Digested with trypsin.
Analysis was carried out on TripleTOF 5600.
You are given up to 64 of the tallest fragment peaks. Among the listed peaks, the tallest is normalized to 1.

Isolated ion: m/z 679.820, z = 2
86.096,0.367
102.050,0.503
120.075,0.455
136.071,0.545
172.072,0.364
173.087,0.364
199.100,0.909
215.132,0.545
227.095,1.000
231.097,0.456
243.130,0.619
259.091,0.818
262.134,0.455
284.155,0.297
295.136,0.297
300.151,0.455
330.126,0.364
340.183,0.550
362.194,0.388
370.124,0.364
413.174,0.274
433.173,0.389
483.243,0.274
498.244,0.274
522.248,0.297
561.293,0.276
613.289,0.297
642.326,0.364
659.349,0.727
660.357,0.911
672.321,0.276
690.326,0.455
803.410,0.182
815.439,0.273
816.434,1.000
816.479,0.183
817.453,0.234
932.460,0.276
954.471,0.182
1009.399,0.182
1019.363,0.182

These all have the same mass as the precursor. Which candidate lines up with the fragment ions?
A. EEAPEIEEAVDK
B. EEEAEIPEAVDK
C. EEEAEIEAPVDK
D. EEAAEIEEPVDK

A, that is, EEAPEIEEAVDK.

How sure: almost certain
Fragment ions: [(259.091, "b2"), (231.097, "a2"), (262.134, "y2"), (690.326, "y6"), (86.096, "imm. L/I"), (330.126, "b3"), (561.293, "y5"), (672.321, "y6-H2O"), (932.460, "y8"), (803.410, "y7")]